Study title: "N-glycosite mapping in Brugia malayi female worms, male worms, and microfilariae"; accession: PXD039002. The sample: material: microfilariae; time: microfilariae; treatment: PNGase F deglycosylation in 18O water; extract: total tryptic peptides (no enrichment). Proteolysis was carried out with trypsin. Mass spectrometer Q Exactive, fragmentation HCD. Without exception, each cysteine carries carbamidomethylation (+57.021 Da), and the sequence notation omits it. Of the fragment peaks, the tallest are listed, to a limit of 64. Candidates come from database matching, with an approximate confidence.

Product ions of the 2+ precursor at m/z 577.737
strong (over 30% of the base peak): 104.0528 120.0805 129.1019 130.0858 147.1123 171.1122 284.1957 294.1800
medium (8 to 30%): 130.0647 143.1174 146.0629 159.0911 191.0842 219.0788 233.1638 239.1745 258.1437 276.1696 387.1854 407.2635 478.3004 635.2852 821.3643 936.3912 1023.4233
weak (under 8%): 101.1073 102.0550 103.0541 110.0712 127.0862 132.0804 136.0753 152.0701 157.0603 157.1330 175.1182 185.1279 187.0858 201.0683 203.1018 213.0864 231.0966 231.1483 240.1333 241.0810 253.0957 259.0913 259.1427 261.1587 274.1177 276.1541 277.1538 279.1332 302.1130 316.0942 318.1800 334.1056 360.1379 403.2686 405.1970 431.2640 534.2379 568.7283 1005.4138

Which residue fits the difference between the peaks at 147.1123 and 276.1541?
Observed 129.0418, residue mass 129.0426, matched to glutamate (E).

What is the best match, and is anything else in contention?
MSDWTEEEK [99%]

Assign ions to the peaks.
129.1019 [y(1)-H2O], 147.1123 [y(1)], 104.0528 [M immonium], 130.0858 [y(1)-NH3], 159.0911 [W immonium], 1023.4233 [y(8)], 936.3912 [y(7)], 635.2852 [y(5)], 191.0842 [a(2)], 258.1437 [y(2)-H2O], 821.3643 [y(6)], 387.1854 [y(3)-H2O], 219.0788 [b(2)], 276.1541 [y(2)], 334.1056 [b(3)], 102.0550 [E immonium], 534.2379 [y(4)], 405.1970 [y(3)], 316.0942 [b(3)-H2O], 101.1073 [K immonium], 568.7283 [precursor-H2O++], 360.1379 [int(TEE)], 1005.4138 [y(8)-H2O], 201.0683 [b(2)-H2O]

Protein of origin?
Papain family cysteine protease containing protein (Bm99, A0A4E9FL21), residues 122 to 130; the same sequence is also encoded elsewhere (other genes: 7).